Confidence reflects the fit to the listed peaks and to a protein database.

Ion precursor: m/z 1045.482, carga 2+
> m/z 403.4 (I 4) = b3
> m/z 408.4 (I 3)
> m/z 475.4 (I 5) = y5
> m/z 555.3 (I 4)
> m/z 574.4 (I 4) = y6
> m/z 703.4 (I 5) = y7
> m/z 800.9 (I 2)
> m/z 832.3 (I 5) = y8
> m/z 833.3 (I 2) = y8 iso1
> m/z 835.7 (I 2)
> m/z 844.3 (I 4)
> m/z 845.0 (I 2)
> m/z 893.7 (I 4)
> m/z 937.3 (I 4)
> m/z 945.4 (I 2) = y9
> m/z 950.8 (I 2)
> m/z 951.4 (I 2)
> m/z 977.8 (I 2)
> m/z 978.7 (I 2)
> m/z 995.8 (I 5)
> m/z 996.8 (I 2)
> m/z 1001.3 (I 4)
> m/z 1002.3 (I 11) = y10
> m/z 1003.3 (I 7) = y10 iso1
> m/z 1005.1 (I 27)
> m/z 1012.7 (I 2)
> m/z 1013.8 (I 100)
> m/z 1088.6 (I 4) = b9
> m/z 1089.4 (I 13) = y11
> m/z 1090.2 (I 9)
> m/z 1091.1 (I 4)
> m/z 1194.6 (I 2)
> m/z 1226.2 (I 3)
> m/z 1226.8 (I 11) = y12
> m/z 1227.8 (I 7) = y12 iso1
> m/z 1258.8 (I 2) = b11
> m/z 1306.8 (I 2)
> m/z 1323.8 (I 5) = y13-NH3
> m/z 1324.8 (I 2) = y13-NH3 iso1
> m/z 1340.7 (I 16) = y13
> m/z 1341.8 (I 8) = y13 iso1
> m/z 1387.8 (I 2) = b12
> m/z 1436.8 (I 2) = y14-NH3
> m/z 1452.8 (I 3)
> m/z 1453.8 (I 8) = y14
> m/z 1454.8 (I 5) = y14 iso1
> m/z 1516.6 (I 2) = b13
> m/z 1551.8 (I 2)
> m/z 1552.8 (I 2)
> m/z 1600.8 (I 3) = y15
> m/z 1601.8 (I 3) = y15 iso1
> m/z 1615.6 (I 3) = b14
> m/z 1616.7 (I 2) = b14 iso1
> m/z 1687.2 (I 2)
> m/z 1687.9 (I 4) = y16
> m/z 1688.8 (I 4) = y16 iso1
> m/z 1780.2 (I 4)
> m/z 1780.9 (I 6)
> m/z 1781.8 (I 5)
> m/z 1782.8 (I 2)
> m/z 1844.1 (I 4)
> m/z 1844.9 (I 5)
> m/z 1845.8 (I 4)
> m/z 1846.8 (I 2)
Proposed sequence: (+42.01)-M(+15.99)NVSFLNHSGLEEVGGDAR
Estimated probability: 99%
Could also be: none close
Mods: acetylation on the N-terminus and oxidation on M1 | Molecular formula: C87H136N26O32S | Calculated monoisotopic mass: 2088.9535 Da | Share of listed intensity explained: 39% | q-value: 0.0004 | Protein match: Reprimo-like (Rprml, A0ABK0LLE9) | Protein positions: 147-165 | Measured neutral mass: 2088.949 Da

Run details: Organism of origin: Rattus rattus. The digest was prepared with trypsin. Fragmentation by CID; spectra measured on LTQ Orbitrap Velos. Fragment tolerance: 0.5 m/z.